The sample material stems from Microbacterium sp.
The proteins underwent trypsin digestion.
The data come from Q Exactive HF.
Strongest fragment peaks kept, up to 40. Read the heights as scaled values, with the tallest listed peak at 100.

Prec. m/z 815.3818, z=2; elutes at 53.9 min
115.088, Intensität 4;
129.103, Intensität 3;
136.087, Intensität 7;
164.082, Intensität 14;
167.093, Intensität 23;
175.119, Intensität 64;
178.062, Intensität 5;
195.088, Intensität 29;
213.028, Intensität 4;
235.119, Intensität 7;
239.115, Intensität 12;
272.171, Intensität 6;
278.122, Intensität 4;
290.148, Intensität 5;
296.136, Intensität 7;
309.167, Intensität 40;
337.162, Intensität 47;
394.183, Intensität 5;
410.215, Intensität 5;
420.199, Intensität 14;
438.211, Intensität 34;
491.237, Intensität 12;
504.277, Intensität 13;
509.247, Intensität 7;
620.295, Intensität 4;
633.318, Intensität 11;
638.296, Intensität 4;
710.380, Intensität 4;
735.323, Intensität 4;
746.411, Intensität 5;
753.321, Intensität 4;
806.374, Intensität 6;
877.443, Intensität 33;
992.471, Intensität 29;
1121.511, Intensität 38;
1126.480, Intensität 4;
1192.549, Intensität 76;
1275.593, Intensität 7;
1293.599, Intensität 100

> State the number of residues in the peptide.
A total of 15 residues.

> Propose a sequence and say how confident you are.
AAGHTAEDMLETLDR [near certain]

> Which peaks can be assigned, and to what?
175.119 y1, 290.148 y2, 504.277 y4, 633.318 y5, 746.411 y6, 877.443 y7, 992.471 y8, 1121.511 y9, 1192.549 y10, 1293.599 y11, 337.162 b4, 438.211 b5, 509.247 b6, 638.296 b7, 753.321 b8, 1126.480 b11, 1275.593 y11-H2O, 420.199 b5-H2O, 491.237 b6-H2O, 115.088 a2, 309.167 a4, 410.215 a5, 806.374 parent-H2O²⁺, 167.093 internal GH-CO, 195.088 internal GH, 239.115 internal HT, 278.122 internal GHT-H2O, 296.136 internal GHT

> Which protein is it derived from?
DNA 3'-5' helicase (PWF71_12665, A0AAJ5SKJ6, Microbacterium maritypicum), residues 58 to 72; number of other genes with the same peptide: 2.

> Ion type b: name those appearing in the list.
b4, b5, b6, b7, b8 and b11.

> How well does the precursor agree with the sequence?
Calc. m/z 815.3805, error +1.6 ppm.

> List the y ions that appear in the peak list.
y1, y2, y4, y5, y6, y7, y8, y9, y10 and y11.